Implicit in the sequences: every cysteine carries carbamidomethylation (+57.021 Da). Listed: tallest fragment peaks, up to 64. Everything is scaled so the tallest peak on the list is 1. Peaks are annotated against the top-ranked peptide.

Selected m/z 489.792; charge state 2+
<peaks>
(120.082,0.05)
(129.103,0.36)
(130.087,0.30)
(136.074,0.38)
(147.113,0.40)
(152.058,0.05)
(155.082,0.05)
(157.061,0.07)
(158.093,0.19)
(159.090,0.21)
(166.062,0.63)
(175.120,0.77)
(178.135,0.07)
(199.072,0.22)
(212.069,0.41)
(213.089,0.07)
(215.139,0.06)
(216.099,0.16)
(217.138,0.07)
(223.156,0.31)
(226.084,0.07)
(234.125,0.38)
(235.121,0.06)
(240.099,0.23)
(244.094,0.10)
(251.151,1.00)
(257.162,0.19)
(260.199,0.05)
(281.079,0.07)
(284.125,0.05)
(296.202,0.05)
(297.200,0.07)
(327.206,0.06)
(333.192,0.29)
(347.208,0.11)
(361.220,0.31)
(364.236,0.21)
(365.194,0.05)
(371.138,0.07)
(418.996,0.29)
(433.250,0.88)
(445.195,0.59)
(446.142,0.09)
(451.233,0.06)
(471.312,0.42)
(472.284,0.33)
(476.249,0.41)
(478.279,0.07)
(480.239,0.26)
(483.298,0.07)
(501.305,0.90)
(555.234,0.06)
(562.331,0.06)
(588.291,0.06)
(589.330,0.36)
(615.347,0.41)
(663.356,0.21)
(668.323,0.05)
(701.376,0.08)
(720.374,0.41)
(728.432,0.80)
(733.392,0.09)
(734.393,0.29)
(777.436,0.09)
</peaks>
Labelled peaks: y1 at 147.11; y2 at 260.20; y5 at 501.31; y6 at 615.35; y7 at 728.43; y8 2+ at 433.25; b2 at 251.15; b3 at 364.24; b4 at 478.28; y1-H2O at 129.10; y1-NH3 at 130.09; y5-H2O at 483.30; b7-H2O at 701.38; a2 at 223.16; internal HLN at 365.19
First choice: IHLNPGSLK 99%
PTMs: none
Calculated monoisotopic mass: 977.5658 Da
Intensity explained: 38%
Bond coverage: 6 of 8
From protein: Sensory box/GGDEF domain/EAL domain protein (BruAb1_0503, Q57EP0)
Species: Brucella abortus
Neutral mass: 977.569 Da
Residues whose order the peaks leave open: P5-S7

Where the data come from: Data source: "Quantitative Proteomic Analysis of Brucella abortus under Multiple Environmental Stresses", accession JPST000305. Sampled organism(s): Brucella abortus. Sample details: strain: 104-M; material: cells. Peptides were generated by digestion with trypsin. The spectra were recorded on Q Exactive.